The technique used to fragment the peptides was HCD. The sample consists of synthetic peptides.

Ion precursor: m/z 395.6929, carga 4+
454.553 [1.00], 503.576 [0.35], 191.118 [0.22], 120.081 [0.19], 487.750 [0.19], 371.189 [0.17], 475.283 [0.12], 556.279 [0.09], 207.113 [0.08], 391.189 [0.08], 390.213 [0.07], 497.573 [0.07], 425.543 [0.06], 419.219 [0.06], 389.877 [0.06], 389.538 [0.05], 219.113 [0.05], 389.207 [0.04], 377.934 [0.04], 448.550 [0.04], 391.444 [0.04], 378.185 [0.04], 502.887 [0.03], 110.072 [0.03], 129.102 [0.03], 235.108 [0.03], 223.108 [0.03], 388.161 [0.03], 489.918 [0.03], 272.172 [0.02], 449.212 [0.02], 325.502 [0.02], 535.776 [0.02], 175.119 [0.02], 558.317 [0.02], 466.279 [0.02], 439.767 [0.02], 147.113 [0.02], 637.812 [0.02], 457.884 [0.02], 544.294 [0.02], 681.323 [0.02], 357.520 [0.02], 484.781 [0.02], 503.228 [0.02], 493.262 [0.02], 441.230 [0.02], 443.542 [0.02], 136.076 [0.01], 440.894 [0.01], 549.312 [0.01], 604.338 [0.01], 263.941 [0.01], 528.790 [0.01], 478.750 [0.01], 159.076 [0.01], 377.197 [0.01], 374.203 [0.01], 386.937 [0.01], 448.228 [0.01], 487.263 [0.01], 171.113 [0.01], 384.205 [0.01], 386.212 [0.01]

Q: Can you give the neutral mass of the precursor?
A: Multiplying (m/z − 1.00728) by 4 gives a neutral mass of 1578.742 Da.

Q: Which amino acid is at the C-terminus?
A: The residue is arginine (R).

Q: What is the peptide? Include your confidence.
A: AFSYHHSFQSRGR
ID confidence: 99%

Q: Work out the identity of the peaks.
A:
immonium H: 110.072
immonium F: 120.081
immonium Y: 136.076
y1: 175.119
a2: 191.118
FS-CO internal: 207.113
b2: 219.113
FS internal: 235.108
y8³⁺: 325.502
y9³⁺: 371.189
y12⁴⁺: 377.934
y12⁴⁺ 13C: 378.185
SYH internal: 388.161
p-H2O⁴⁺: 391.189
p-H2O⁴⁺ 13C: 391.444
y7²⁺: 419.219
y10³⁺: 425.543
y11³⁺: 454.553
y8-H2O²⁺: 478.750
y8²⁺: 487.750
y12³⁺: 503.576
y9²⁺: 556.279
y10²⁺: 637.812
y11²⁺: 681.323